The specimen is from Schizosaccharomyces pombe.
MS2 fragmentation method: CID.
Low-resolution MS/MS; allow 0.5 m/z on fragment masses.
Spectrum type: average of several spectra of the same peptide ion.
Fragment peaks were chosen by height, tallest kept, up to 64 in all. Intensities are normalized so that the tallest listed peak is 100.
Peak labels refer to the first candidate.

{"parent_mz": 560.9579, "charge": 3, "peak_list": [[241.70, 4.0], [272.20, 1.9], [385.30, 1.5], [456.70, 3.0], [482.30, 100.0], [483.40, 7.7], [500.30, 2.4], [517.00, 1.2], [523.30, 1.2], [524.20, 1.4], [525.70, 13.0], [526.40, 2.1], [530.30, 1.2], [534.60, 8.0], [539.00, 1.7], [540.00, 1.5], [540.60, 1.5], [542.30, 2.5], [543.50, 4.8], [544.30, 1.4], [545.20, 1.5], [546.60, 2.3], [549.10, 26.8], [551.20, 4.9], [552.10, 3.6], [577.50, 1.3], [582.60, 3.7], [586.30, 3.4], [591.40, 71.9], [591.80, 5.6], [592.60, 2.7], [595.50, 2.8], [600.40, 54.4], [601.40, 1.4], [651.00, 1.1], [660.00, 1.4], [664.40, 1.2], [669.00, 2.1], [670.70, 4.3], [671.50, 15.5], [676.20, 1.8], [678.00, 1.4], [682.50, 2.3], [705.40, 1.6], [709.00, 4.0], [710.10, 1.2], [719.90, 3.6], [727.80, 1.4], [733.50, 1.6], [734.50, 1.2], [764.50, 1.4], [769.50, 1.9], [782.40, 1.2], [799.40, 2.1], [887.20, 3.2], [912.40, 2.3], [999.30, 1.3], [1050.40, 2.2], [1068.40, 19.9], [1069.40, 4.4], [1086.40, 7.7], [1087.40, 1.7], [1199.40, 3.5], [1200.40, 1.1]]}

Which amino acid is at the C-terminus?
R, arginine.

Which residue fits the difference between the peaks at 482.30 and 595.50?
Subtraction gives 113.20, which matches the residue mass of leucine or isoleucine (L/I) (113.08).

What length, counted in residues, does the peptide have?
The peptide has 15 residues.

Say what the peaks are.
y4 (482.30), y4++ (241.70), y5 (595.50), y6 (682.50), b7 (799.40), b8 (912.40), b8++ (456.70), b9++ (500.30), b10 (1086.40), b11 (1199.40), b11++ (600.40), y13-H2O++ (669.00), b10-H2O (1068.40), b10-H2O++ (534.60), b11-H2O++ (591.40), y4 M+1 (483.40), b10 M+1 (1087.40), b11 M+1 (1200.40)

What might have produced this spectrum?
YYGNTEALSSLPLPR
Assignment confidence: 99%
Next best: none found

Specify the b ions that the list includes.
b7, b8, b9, b10 and b11.

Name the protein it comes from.
Uba3-binding protein but2 (but2, P87167), residues 200 to 214.